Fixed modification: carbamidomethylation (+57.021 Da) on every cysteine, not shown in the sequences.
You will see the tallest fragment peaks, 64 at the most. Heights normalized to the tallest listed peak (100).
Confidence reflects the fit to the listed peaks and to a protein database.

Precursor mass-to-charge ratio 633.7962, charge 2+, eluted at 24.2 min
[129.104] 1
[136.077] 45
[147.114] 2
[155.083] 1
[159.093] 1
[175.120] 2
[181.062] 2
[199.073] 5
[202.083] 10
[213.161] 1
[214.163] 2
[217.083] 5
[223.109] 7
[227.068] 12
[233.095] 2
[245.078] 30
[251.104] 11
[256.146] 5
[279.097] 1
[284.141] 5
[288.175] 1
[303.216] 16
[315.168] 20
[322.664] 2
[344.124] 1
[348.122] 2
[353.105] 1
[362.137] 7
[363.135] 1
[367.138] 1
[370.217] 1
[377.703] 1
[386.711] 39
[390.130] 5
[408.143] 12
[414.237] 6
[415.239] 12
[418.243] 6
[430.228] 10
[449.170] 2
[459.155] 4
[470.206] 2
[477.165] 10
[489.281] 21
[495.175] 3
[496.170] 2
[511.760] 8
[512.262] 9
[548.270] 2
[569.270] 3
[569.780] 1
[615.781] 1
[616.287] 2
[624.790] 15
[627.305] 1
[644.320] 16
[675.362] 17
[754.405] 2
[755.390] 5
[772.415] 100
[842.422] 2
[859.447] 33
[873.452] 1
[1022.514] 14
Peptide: EDYSPWADRK
P(correct): 99%
Close rivals: none
Mods: none
Chemical formula: C56H79N15O19
Theoretical neutral mass: 1265.5677 Da
Cleavages seen: 9 of 9
Protein's organism: Homo sapiens
Annotation:
[129.104] 1 (y1-H2O)
[136.077] 45 (Y immonium)
[147.114] 2 (y1)
[155.083] 1 (?)
[159.093] 1 (W immonium)
[175.120] 2 (?)
[181.062] 2 (?)
[199.073] 5 (?)
[202.083] 10 (?)
[213.161] 1 (?)
[214.163] 2 (?)
[217.083] 5 (a2)
[223.109] 7 (int YS-CO)
[227.068] 12 (b2-H2O)
[233.095] 2 (int YS-H2O)
[245.078] 30 (b2)
[251.104] 11 (int YS)
[256.146] 5 (int PW-CO)
[279.097] 1 (?)
[284.141] 5 (int PW)
[288.175] 1 (?)
[303.216] 16 (y2)
[315.168] 20 (?)
[322.664] 2 (?)
[344.124] 1 (?)
[348.122] 2 (?)
[353.105] 1 (?)
[362.137] 7 (?)
[363.135] 1 (?)
[367.138] 1 (?)
[370.217] 1 (?)
[377.703] 1 (y6-H2O 2+)
[386.711] 39 (y6 2+)
[390.130] 5 (b3-H2O)
[408.143] 12 (b3)
[414.237] 6 (?)
[415.239] 12 (?)
[418.243] 6 (y3)
[430.228] 10 (y7 2+)
[449.170] 2 (?)
[459.155] 4 (?)
[470.206] 2 (int PWAD)
[477.165] 10 (b4-H2O)
[489.281] 21 (y4)
[495.175] 3 (b4)
[496.170] 2 (?)
[511.760] 8 (y8 2+)
[512.262] 9 (y8 2+ 13C)
[548.270] 2 (?)
[569.270] 3 (y9 2+)
[569.780] 1 (?)
[615.781] 1 (?)
[616.287] 2 (?)
[624.790] 15 (precursor-H2O 2+)
[627.305] 1 (?)
[644.320] 16 (?)
[675.362] 17 (y5)
[754.405] 2 (y6-H2O)
[755.390] 5 (y6-NH3)
[772.415] 100 (y6)
[842.422] 2 (y7-NH3)
[859.447] 33 (y7)
[873.452] 1 (?)
[1022.514] 14 (y8)

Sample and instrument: The sample was prepared from Homo sapiens. Note that fragmentation was by HCD.